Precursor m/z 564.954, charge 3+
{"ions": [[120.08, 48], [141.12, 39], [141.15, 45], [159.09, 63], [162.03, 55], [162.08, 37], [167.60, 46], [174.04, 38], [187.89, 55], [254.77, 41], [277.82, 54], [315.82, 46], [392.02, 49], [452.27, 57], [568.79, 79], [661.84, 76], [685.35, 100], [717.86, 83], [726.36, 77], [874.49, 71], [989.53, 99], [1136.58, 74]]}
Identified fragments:
685.35: y6
874.49: y8
989.53: y9
1136.58: y10
568.79: y10++
661.84: y11++
726.36: y12++
717.86: y12-NH3++
120.08: immonium F
159.09: immonium W
Proposed peptide: AAVEWFDGK(+4)DFQGSK(+4)
P(correct): 0.90
Chemical formula: C77H101[2H]8N19O24
Bonds covered: 6 of 14
Protein: RNA-binding protein EWS (EWSR1, Q01844)
Protein positions: 425-439
Observed mass: 1691.840 Da

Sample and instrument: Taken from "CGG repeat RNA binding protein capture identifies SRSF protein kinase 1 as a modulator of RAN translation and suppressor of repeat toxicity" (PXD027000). This sample is of Homo sapiens origin. Sample conditions: strain: HEK293T; material: cells; extract: FLAG pull-down of PP7-tagged RNA. The peptides result from digestion with trypsin. Fragmentation: HCD; instrument: Orbitrap Fusion.